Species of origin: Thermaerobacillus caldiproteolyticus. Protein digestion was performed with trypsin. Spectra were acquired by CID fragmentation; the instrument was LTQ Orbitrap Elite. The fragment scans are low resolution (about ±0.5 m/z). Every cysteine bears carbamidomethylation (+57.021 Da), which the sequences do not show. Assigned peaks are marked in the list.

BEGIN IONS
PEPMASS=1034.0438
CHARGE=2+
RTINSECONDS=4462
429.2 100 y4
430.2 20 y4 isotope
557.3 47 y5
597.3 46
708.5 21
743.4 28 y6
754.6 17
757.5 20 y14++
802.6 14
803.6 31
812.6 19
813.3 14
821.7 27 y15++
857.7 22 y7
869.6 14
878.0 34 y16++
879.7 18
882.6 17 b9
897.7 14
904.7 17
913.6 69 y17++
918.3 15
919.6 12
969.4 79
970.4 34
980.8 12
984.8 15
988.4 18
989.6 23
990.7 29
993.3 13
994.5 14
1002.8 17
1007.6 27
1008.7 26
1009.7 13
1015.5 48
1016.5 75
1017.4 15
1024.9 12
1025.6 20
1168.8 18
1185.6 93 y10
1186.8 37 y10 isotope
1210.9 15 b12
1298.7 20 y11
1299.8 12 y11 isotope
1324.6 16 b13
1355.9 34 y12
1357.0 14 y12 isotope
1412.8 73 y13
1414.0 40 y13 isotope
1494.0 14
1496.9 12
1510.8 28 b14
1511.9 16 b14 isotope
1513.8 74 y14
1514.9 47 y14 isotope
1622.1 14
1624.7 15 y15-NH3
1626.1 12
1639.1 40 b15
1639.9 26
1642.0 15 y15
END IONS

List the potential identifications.
LQALQTGGLCPANWKPGQK
Confidence: confident

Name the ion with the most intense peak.
Peak m/z 429.2 -> y4: the last 4 residues (PGQK), charge 1+.

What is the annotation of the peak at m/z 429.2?
m/z 429.2 is identified as y4, representing the last 4 residues (PGQK), charge 1+.

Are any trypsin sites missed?
There are none.